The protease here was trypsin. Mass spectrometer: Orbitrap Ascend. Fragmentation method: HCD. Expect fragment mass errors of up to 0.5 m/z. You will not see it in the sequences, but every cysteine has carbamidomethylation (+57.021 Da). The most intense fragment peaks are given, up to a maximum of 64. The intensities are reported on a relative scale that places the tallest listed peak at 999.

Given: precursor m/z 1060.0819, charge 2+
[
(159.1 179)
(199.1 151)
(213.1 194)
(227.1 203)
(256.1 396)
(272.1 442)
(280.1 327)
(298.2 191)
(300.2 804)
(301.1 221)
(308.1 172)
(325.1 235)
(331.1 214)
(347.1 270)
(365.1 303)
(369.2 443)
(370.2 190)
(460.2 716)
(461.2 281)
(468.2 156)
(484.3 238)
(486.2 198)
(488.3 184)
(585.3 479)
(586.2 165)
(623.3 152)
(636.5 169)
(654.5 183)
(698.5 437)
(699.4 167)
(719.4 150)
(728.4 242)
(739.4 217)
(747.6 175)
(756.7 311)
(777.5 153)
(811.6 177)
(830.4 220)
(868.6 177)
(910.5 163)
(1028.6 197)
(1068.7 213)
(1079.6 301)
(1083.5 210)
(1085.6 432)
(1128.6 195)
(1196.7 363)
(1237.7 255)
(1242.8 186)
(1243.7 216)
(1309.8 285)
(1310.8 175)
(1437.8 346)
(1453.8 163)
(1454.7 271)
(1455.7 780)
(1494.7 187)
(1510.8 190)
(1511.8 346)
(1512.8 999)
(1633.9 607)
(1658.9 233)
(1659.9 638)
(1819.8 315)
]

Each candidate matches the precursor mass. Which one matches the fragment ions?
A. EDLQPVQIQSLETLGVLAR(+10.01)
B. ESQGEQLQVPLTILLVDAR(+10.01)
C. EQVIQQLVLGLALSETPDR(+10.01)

A, which is EDLQPVQIQSLETLGVLAR(+10.01).

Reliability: near certain
Annotated peaks: 1633.9 y15, 369.2 y3, 256.1 y2, 1196.7 y11, 1437.8 y13, 1309.8 y12, 739.4 y7, 1068.7 y10, 227.1 b2-H2O, 486.2 b4, 868.6 y8, 1310.8 y12+i, 468.2 b4-H2O, 719.4 y13^2